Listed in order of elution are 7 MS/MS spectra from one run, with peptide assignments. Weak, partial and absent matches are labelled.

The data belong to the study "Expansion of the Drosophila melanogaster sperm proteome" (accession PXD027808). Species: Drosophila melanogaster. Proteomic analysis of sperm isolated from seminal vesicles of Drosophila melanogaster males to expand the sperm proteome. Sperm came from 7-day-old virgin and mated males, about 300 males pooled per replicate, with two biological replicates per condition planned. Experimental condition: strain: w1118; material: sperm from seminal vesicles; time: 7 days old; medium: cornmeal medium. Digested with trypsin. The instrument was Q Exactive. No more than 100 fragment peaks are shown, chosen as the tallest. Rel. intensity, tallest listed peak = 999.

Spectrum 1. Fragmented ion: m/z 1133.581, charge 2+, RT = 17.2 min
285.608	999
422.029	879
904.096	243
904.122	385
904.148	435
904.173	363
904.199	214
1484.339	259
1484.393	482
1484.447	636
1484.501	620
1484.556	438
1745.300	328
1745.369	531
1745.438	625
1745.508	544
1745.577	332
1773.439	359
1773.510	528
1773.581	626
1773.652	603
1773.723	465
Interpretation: unidentified
Neutral mass: 2265.147 Da

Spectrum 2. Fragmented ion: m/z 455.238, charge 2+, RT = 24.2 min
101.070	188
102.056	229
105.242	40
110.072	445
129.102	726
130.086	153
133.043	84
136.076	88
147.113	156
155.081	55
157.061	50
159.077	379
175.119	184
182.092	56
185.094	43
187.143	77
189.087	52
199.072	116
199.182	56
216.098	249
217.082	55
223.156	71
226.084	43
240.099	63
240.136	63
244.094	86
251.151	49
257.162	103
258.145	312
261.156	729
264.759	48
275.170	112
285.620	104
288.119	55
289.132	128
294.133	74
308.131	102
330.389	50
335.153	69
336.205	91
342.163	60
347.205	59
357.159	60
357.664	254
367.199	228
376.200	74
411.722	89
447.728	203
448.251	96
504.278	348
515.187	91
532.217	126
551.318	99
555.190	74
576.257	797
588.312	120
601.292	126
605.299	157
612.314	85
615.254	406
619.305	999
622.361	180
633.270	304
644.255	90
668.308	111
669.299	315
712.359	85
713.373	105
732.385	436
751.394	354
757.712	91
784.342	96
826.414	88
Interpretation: SAEAFKEK, probability 85%; other, probability 15%
Mods: none | Theoretical neutral mass: 908.4603 Da | Source protein: Dynein heavy chain at 16F (Dhc16F, Q9VWZ3) | Position in protein: 893-900 | Species: Drosophila melanogaster | Neutral mass: 908.461 Da
Annotation:
147.113: y1
551.318: y4
622.361: y5
751.394: y6
376.200: y6(2+)
411.722: y7(2+)
159.077: b2
288.119: b3
129.102: y1-H2O
130.086: y1-NH3
258.145: y2-H2O
367.199: y6-H2O(2+)
102.056: immonium E
Probable co-eluting peptide: KC(+57.02)NETLDTQQK, charge 3, m/z 455.55; its peaks: y2 275.170, b2 289.132, y4 504.278, b4 532.217, y5 619.305, b5 633.270, y6 732.385

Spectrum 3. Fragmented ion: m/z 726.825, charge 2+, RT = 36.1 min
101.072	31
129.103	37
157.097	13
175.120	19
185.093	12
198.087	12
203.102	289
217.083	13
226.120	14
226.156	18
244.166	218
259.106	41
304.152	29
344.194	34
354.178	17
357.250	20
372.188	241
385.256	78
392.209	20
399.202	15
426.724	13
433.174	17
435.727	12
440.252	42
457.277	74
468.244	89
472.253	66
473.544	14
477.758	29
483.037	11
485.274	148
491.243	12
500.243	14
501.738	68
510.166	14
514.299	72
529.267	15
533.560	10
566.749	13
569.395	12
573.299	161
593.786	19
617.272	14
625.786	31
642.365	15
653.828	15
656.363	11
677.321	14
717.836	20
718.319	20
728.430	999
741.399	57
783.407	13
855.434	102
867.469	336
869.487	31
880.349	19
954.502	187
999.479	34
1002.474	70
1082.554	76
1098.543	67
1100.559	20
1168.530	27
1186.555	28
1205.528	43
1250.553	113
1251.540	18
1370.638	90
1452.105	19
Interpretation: unknown
Neutral mass: 1451.635 Da
Part of the spectrum fits: KAQAQQQSEVQSPQQEPLR, charge 3, m/z 727.38; its peaks: y1 175.120, y3 385.256, y4 514.299, b7 783.407, y7 867.469, y8 954.502, b9 999.479, y9 1082.554

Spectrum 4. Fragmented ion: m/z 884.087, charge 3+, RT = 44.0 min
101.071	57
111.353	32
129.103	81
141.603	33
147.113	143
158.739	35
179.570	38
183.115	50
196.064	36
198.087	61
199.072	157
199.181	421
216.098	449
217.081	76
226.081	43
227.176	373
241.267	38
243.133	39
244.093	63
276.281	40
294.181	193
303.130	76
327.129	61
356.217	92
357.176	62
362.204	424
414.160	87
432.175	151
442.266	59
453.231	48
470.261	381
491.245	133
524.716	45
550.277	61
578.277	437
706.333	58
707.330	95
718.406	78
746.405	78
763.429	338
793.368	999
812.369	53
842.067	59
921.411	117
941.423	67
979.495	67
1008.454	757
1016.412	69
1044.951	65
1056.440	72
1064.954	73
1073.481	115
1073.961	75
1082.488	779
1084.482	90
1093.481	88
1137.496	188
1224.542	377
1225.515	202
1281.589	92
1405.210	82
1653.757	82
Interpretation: no peptide assigned
Neutral mass: 2649.239 Da

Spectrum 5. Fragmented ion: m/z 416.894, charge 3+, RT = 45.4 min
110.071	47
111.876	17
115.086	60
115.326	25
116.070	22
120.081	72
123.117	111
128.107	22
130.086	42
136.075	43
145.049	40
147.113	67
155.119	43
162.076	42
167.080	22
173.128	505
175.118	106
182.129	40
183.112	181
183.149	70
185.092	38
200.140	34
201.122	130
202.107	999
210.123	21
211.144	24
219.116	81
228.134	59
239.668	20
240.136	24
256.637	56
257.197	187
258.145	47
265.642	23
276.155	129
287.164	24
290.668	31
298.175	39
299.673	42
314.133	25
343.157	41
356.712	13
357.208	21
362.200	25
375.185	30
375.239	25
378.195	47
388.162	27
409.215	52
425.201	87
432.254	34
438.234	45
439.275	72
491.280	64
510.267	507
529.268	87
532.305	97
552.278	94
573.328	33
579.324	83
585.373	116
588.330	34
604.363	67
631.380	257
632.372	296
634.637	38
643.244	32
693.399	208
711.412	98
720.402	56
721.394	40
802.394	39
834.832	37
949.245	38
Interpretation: EKRDPITSFR, probability 70%; other, probability 30%
Neutral mass: 1247.660 Da
Annotation:
175.118: y1
409.215: y3
510.267: y4
720.402: y6
258.145: b2
529.268: b4
240.136: b2-H2O
721.394: b6-H2O
120.081: immonium F

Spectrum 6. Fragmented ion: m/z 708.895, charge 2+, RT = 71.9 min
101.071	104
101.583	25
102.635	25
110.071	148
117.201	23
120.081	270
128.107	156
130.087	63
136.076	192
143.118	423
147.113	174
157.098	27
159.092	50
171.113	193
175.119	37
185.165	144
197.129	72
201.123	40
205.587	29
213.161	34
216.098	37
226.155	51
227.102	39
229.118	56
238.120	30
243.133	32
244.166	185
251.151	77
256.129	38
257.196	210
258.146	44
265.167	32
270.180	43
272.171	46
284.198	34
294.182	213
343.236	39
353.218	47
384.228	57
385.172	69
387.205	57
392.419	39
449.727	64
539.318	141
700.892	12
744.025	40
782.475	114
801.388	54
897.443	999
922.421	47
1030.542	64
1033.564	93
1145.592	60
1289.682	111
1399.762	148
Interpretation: unassigned
Neutral mass: 1415.775 Da

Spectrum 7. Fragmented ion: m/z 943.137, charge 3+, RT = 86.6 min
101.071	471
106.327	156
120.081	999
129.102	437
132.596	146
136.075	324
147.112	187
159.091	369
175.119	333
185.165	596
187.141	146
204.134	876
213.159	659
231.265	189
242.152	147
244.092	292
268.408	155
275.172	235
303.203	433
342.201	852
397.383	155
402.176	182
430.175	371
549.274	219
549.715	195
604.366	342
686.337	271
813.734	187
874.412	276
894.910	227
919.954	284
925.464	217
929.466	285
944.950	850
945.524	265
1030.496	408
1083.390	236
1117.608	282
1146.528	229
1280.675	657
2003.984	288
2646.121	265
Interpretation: VLEVWTDQPGM(+15.99)QFYTANNLTSIVGK, probability 90%
Mods: oxidation on M11 | Theoretical neutral mass: 2826.3898 Da | Neutral mass: 2826.389 Da
Annotation:
147.112: y1
204.134: y2
303.203: y3
604.366: y6
945.524: y9
1117.608: y11
1280.675: y12
213.159: b2
342.201: b3
129.102: y1-H2O
919.954: y17-H2O(2+)
185.165: a2
244.092: internal-DQ
430.175: internal-QPGM(+15.99)
101.071: immonium Q
120.081: immonium F
136.075: immonium Y
159.091: immonium W